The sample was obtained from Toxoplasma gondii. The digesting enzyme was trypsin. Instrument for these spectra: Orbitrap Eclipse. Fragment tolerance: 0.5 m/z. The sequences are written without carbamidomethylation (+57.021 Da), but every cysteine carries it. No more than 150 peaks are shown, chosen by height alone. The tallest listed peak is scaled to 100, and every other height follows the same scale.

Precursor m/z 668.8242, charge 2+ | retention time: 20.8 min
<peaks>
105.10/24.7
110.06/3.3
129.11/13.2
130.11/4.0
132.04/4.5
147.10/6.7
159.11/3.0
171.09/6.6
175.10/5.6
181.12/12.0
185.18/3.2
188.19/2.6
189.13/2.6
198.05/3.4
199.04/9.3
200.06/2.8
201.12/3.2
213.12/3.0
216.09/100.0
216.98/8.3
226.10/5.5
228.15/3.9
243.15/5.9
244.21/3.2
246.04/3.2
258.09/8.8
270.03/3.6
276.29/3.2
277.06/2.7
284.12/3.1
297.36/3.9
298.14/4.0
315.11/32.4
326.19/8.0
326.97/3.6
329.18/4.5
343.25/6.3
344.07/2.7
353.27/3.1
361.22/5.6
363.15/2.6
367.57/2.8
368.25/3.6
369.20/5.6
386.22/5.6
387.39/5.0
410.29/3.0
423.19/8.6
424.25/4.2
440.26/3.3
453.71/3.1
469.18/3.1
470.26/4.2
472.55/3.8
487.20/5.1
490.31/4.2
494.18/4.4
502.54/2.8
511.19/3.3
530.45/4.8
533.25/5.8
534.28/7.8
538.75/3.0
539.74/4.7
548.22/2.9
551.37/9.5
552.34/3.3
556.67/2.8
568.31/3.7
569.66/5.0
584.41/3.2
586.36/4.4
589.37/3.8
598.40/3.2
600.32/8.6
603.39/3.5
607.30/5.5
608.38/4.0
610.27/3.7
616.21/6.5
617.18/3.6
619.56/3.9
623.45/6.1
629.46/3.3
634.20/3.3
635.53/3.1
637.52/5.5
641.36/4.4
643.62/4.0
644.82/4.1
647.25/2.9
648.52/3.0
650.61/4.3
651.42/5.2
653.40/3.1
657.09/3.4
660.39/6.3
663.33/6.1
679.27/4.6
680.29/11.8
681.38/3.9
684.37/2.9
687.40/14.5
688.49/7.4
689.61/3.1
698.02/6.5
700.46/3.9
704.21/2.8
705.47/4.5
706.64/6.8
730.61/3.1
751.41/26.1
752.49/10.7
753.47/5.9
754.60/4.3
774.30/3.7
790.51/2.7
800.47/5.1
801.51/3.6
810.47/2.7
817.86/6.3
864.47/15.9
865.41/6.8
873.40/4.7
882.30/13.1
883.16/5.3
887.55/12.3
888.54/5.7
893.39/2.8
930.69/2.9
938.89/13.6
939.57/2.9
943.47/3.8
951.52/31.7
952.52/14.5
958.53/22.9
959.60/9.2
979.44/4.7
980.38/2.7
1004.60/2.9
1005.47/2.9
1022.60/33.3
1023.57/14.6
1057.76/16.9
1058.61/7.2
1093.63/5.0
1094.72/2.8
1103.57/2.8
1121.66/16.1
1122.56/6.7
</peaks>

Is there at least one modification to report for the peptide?
Yes. Modification entry: oxidation on M10.

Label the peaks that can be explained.
  147.10 y1+ +K
  276.29 y2+ +E
  423.19 y3+ +M[+15.9949]
  551.37 y4+ +Q
  680.29 y5+ +E
  751.41 y6+ +A
  864.47 y7+ +L
  951.52 y8+ +S
  1022.60 y9+ +A
  1121.66 y10+ +V
  216.09 b2+ +SQ
  315.11 b3+ +V
  386.22 b4+ +A
  586.36 b6+ +SL
  129.11 y1-H2O+
  258.09 y2-H2O+
  199.04 b2-NH3+
  298.14 b3-NH3+
  368.25 b4-H2O+
  369.20 b4-NH3+
  188.19 a2+
  552.34 y4+ isotope
  681.38 y5+ isotope
  752.49 y6+ isotope
  865.41 y7+ isotope
  952.52 y8+ isotope
  1023.57 y9+ isotope
  1122.56 y10+ isotope

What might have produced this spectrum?
1. SQVASLAEQM[+15.9949]EK 99%

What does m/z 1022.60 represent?
m/z 1022.60: y9+, the last 9 residues (ASLAEQMEK), charge 1+.

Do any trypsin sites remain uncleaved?
No, none.